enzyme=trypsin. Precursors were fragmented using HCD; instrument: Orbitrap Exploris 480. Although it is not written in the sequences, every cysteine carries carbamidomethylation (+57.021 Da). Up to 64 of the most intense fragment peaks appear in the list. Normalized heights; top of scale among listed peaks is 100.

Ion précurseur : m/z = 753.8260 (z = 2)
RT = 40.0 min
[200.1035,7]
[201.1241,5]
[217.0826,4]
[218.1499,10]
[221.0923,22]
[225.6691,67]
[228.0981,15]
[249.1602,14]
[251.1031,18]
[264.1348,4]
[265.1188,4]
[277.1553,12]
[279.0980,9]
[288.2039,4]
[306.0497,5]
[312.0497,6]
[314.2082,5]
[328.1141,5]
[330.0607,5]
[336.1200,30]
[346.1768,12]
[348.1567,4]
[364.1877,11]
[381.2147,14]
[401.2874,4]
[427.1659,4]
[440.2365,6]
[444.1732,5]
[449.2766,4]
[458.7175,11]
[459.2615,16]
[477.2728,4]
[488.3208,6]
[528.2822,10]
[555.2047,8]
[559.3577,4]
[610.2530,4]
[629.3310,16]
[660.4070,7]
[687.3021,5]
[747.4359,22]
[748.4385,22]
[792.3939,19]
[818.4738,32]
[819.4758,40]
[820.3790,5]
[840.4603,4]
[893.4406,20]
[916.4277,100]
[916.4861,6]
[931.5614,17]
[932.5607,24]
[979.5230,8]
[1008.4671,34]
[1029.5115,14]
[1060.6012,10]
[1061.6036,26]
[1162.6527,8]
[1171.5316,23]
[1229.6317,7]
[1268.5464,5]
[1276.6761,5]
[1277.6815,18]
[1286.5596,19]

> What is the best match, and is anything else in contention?
GYDYDTYTFYAK
Estimated confidence: 0.99
Close rivals: none in contention

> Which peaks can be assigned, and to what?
[(201.1241, "y2-NH3"), (218.1499, "y2"), (221.0923, "b2"), (336.1200, "b3"), (364.1877, "y3-NH3"), (381.2147, "y3"), (528.2822, "y4"), (629.3310, "y5"), (792.3939, "y6"), (893.4406, "y7"), (1008.4671, "y8"), (1171.5316, "y9"), (1268.5464, "y10-H2O"), (1286.5596, "y10")]

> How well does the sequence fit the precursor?
With a calculated m/z of 753.8248, the error comes to +1.6 ppm.